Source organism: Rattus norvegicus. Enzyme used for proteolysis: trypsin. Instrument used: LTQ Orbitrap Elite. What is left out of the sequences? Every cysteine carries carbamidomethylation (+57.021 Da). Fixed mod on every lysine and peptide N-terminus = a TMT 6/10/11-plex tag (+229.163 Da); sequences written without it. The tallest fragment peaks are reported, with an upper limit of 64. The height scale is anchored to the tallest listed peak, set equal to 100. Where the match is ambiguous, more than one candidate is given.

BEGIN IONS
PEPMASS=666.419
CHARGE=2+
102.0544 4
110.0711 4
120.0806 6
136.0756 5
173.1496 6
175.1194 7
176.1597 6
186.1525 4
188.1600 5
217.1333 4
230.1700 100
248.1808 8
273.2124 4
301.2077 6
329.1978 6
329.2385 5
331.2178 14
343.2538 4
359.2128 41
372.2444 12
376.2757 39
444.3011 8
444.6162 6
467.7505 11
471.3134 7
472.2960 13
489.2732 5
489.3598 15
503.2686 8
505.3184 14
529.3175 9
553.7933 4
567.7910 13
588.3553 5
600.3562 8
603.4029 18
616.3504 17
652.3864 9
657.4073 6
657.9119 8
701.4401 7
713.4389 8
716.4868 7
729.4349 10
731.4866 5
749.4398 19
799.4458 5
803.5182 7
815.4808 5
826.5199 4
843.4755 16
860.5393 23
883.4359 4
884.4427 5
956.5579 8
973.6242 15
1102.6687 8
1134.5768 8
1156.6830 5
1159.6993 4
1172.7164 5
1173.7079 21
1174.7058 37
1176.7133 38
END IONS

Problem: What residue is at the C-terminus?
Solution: It is lysine (K).

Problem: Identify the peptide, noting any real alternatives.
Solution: EIGSINLK (0.99)

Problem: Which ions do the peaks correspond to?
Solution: 102.05 is imm(E) | 230.17 is intact tag | 331.22 is a1 | 359.21 is b1 | 376.28 is y1 | 444.30 is a2 | 472.30 is b2 | 489.36 is y2 | 529.32 is b3 | 588.36 is a4 | 603.40 is y3 | 616.35 is b4 | 657.41 is prec-H2O 2+ | 657.91 is prec-NH3 2+ | 701.44 is a5 | 716.49 is y4 | 729.43 is b5 | 803.52 is y5 | 815.48 is a6 | 843.48 is b6 | 860.54 is y6 | 956.56 is b7 | 973.62 is y7

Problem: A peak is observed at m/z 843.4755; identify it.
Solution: The ion b6 gives the peak at m/z 843.4755; it corresponds to the first 6 residues (EIGSIN), charge 1+.

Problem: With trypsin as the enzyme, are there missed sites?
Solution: None.